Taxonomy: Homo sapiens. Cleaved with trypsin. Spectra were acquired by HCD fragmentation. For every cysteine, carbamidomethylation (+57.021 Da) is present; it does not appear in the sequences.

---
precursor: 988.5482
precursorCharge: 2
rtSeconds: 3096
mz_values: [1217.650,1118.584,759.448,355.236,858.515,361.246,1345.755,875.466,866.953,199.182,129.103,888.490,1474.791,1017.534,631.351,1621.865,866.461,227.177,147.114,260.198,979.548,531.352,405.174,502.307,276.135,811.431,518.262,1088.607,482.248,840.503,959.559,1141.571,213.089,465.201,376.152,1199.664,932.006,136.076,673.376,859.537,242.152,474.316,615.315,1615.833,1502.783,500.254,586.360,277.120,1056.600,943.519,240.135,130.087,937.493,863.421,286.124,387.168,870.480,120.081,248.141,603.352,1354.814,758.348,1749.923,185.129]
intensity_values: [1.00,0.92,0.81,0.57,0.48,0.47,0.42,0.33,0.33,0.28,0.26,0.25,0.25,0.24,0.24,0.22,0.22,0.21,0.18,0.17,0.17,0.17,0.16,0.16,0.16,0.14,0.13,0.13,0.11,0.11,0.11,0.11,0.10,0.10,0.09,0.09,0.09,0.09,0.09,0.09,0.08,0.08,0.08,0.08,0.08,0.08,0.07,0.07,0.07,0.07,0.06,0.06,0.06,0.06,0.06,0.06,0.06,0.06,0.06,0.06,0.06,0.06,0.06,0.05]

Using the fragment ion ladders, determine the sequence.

Neutral precursor mass: 1975.082 Da, from m/z 988.5482 at charge 2+.

y ions read from the C-terminal end; the starting point is water plus a proton (19.018):
y1 147.114: +128.096 = K
y2 260.198: +113.084 = L/I
y3 361.246: +101.048 = T
y5 531.352: +170.106 = a gap that could be A + V, or G + L/I
y(n) 888.490: +357.138 = a gap, left open
y(n) 1017.534: +129.044 = E
y(n) 1118.584: +101.050 = T
y(n) 1345.755: +227.171 = a gap that could be K + V
y(n) 1474.791: +129.036 = E
y(n) 1621.865: +147.074 = F
y(n) 1749.923: +128.058 = Q
The last y ion falls 226.17 short of MH+, which corresponds to a gap consistent with L/I + L/I

From a start of one proton (1.007), the b ions read from the N-terminal end:
b2 227.177: +226.170 = a gap consistent with L/I + L/I
b3 355.236: +128.059 = Q
b4 502.307: +147.071 = F
b5 631.351: +129.044 = E
b6 759.448: +128.097 = K
b7 858.515: +99.067 = V
b8 959.559: +101.044 = T
b9 1088.607: +129.048 = E
b10 1217.650: +129.043 = E
b(n) 1502.783: +285.133 = a gap that could be E + R, or V + W

Given the precursor mass, the b ion at 1217.650 and the y ion at 531.352 break bonds that are 228.09 apart: a gap that could be D + L/I, or E + V, or M + P, or N + N
Given the precursor mass, the b ion at 1502.783 and the y ion at 531.352 break bonds that are 57.04 apart: G
Given the precursor mass, the b ion at 1502.783 and the y ion at 361.246 break bonds that are 113.07 apart: L/I

Putting the steps together: [gap 226.170]QFEKVTEE[gap 228.09]GLTLK. This is not a full sequence. L is written for L/I.

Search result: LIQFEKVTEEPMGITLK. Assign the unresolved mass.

Gap 226.170 -> LI (226.168)
Gap 228.09 -> PM (228.093)
Total: 1975.070 Da calculated, 1975.082 Da from the precursor.

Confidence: 99%
Peak assignments:
120.081	immonium F
129.103	y1-18
130.087	y1-17
147.114	y1
199.182	a2
227.177	b2
242.152	internal IQ
248.141	internal QF-28
260.198	y2
276.135	internal QF
277.120	internal FE
286.124	internal PMG
355.236	b3
361.246	y3
500.254	internal PMGIT
502.307	b4
518.262	internal IQFE
531.352	y5
603.352	a5
631.351	b5
673.376	y12^2
759.448	b6
811.431	y14^2
840.503	b7-18
858.515	b7
866.461	y15-18^2
866.953	y15-17^2
870.480	y8-18
875.466	y15^2
888.490	y8
932.006	y16^2
959.559	b8
979.548	parent-18^2
1017.534	y9
1088.607	b9
1118.584	y10
1217.650	b10
1345.755	y12
1474.791	y13
1502.783	b13
1615.833	b14
1621.865	y14
1749.923	y15